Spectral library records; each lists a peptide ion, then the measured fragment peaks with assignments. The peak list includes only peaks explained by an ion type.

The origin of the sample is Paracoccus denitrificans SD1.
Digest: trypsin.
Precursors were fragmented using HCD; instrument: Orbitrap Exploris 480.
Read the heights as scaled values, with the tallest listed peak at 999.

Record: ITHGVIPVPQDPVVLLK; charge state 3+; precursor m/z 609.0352
129.102 155 y1-H2O
130.086 49 y1-NH3
147.113 188 y1
183.149 67 int(IP-CO)
197.128 57 b2-H2O
198.124 68 int(PQ-CO)
211.144 48 int(IP)
226.119 281 int(PQ)
260.195 41 y2
296.196 165 int(PVV)
312.156 46 int(DPV)
341.145 572 int(PQD)
352.198 43 b3
359.716 586 b7^2+
373.281 79 y3
395.203 47 int(THGV)
407.237 61 int(HGVI)
409.220 154 b4
409.278 126 int(VIPV)
480.295 127 a5
496.295 125 y9-NH3^2+
504.807 860 y9^2+
508.287 668 b5
537.266 134 int(PVPQD)
603.359 165 precursor-NH3^3+
621.371 999 b6
636.335 186 int(PQDPVV)
668.470 522 y6
718.426 62 b7
783.500 325 y7
789.497 51 a8
817.491 454 b8
894.530 63 y8-NH3
911.552 154 y8
1008.608 808 y9
Estimated probability: 99%